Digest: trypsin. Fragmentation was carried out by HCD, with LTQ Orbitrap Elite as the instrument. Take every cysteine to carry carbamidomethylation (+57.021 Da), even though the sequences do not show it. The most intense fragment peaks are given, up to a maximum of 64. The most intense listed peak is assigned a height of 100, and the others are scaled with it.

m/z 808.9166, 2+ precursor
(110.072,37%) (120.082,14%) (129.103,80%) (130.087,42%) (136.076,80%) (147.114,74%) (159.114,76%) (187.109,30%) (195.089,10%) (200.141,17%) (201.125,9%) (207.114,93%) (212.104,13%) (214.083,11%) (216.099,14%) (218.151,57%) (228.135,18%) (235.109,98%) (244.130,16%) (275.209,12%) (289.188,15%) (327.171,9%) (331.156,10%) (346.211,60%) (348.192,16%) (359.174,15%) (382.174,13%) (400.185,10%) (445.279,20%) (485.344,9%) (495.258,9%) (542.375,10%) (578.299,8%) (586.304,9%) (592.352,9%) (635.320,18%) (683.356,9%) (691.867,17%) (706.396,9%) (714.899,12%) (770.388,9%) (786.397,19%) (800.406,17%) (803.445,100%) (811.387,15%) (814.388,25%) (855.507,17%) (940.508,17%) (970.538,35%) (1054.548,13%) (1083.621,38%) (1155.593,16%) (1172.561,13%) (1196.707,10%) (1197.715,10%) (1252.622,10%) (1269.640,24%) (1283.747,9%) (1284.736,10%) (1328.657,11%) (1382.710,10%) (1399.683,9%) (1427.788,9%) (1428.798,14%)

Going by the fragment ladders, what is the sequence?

The neutral mass of the precursor (m/z 808.9166, 2+) is 1615.819 Da.

The y ladder begins at 19.018 (water plus a proton) and is read from the C-terminus:
y1 147.114: +128.096 = K
y2 218.151: +71.037 = A
y3 289.188: +71.037 = A
y4 346.211: +57.023 = G
y5 445.279: +99.068 = V
y6 592.352: +147.073 = F
y7 706.396: +114.044 = N
y8 803.445: +97.049 = P
y9 940.508: +137.063 = H
y10 1054.548: +114.040 = N
y11 1155.593: +101.045 = T
y12 1269.640: +114.047 = N
y13 1382.710: +113.070 = L/I
From: last y ion; to: whole peptide (MH+); difference: 234.12 = a gap (could be A + Y, or F + S, or H + P, in either order)

The b series goes from the N-terminus, and its starting value is a proton (1.007):
b2 235.109: +234.102 = a gap (could be A + Y, or F + S, or H + P, in either order)
b3 348.192: +113.083 = L/I
b? 814.388: +466.196 = a gap (residues unknown)
b? 1172.561: +358.173 = a gap (residues unknown)
b? 1328.657: +156.096 = a gap (could be R, or G + V, in either order)
b? 1399.683: +71.026 = A
From the last b ion up to MH+ less water: 199.13 = a gap (could be A + K, in either order)

Sequence with mass gaps: [gap 234.102]LNTNHPNFVGAAK. Any L could be I.

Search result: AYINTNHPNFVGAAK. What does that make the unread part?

234.102 = AY (calculated 234.100)
Whole peptide: calculated 1615.811 Da, measured 1615.819.

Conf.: 99%
Fragment annotation: 110.072 = immonium H, 120.082 = immonium F, 129.103 = y1-H2O, 130.087 = y1-NH3, 136.076 = immonium Y, 147.114 = y1, 200.141 = y2-H2O, 201.125 = y2-NH3, 207.114 = a2, 212.104 = internal PN, 216.099 = internal NT, 218.151 = y2, 228.135 = internal IN, 235.109 = b2, 289.188 = y3, 346.211 = y4, 348.192 = b3, 359.174 = internal PNF, 445.279 = y5, 578.299 = y11 2+, 586.304 = internal PNFVGA, 592.352 = y6, 635.320 = y12 2+, 683.356 = y13-NH3 2+, 691.867 = y13 2+, 706.396 = y7, 786.397 = a7, 800.406 = parent-NH3 2+, 803.445 = y8, 814.388 = b7, 940.508 = y9, 1054.548 = y10, 1155.593 = y11, 1172.561 = b10, 1252.622 = y12-NH3, 1269.640 = y12, 1328.657 = b12, 1382.710 = y13, 1399.683 = b13